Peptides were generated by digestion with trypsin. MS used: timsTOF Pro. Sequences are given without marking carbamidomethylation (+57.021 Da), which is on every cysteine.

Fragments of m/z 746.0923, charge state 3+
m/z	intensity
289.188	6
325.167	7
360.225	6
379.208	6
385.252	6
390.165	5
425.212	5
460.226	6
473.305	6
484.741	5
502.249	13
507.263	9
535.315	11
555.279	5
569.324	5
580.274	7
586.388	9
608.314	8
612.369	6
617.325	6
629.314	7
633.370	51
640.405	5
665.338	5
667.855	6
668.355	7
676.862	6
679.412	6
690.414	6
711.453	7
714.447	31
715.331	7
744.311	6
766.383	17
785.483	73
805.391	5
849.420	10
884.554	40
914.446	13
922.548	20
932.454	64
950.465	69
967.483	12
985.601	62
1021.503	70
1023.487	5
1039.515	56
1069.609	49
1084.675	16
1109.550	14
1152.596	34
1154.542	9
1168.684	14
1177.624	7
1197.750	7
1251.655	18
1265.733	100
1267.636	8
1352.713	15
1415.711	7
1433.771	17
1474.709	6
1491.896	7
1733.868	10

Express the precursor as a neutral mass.
2235.255 Da, from (m/z − 1.00728) × 3.

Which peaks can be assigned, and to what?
[(289.188, "y3 +AAK"), (360.225, "y4 +A"), (473.305, "y5 +I"), (586.388, "y6 +I"), (714.447, "y7 +Q"), (785.483, "y8 +A"), (884.554, "y9 +V"), (985.601, "y10 +T"), (1084.675, "y11 +V"), (1197.750, "y12 +I"), (379.208, "b3 +HQL"), (507.263, "b4 +Q"), (608.314, "b5 +T"), (665.338, "b6 +G"), (766.383, "b7 +T"), (484.741, "b9++ +TT"), (1039.515, "b10 +A"), (1152.596, "b11 +I"), (1251.655, "b12 +V"), (1352.713, "b13 +T"), (676.862, "b13++"), (849.420, "b8-H2O"), (425.212, "b8-H2O++"), (950.465, "b9-H2O"), (1021.503, "b10-H2O"), (617.325, "b12-H2O++"), (667.855, "b13-H2O++"), (668.355, "b13-NH3++"), (1433.771, "b14-H2O")]

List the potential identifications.
HQLQTGTTTAIVTVAQIIAAAK - 99%

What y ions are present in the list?
y3, y4, y5, y6, y7, y8, y9, y10, y11 and y12.